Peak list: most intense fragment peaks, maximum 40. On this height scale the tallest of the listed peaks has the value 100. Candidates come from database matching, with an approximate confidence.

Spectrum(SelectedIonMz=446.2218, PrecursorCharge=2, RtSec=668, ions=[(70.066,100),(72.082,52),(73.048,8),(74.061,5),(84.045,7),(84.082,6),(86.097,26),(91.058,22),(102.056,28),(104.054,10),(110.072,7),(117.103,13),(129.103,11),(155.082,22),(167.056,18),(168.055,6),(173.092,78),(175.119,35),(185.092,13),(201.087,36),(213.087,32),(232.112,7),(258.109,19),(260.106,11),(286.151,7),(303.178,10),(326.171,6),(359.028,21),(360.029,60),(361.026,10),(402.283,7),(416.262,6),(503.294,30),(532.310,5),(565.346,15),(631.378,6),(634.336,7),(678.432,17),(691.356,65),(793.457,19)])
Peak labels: 175.119 [y1 +R] | 303.178 [y2 +Q] | 416.262 [y3 +I] | 503.294 [y4 +S] | 634.336 [y5 +M] | 691.356 [y6 +G] | 201.087 [b2 +AE] | 258.109 [b3 +G] | 286.151 [y2-NH3] | 173.092 [a2] | 84.045 [immonium E-H2O] | 86.097 [immonium L/I] | 102.056 [immonium E] | 104.054 [immonium M]
Suggested sequence: AEGMSIQR
Estimated confidence: 0.99
Molecular formula: C35H62N12O13S
Calculated monoisotopic mass: 890.4280 Da
Error: +1.2 ppm
Share of listed intensity explained: 42%
Cleavages seen: 6 of 7
Protein match: Alpha-2-macroglobulin (MXAN_0585, Q1DES0)
Protein's organism: Myxococcus xanthus
Observed mass: 890.429 Da

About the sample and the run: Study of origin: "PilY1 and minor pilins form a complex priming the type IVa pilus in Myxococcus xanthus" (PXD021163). The biological material was derived from Myxococcus xanthus DK 1622. Experimental condition: strain: DK1622 derivative. For digestion, trypsin was used. MS/MS acquired on Q Exactive.